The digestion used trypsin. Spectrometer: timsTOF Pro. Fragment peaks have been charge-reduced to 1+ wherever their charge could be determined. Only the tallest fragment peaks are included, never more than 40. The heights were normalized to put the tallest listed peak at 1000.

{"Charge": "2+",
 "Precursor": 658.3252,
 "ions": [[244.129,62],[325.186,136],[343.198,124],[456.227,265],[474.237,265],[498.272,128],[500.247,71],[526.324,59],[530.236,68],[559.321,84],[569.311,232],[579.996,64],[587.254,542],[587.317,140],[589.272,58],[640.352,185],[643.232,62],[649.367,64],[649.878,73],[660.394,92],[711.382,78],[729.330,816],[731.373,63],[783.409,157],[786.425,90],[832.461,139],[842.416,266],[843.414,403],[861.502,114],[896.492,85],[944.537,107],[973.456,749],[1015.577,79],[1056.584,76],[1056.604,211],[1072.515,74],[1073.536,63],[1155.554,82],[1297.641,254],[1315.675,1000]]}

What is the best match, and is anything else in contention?
#1 AATVMLAAGWTHS, 99%

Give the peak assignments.
729.330  y7
973.456  y9
587.254  y5
842.416  y8
456.227  b5-H2O
474.237  b5
569.311  b6-H2O
640.352  b7-H2O
587.317  b6
325.186  b4-H2O
343.198  b4
1155.554  y11-H2O
711.382  b8-H2O
1072.515  y10
530.236  y4
1073.536  b11
244.129  b3

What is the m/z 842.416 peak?
At m/z 842.416: y8, corresponding to the last 8 residues (LAAGWTHS), charge 1+.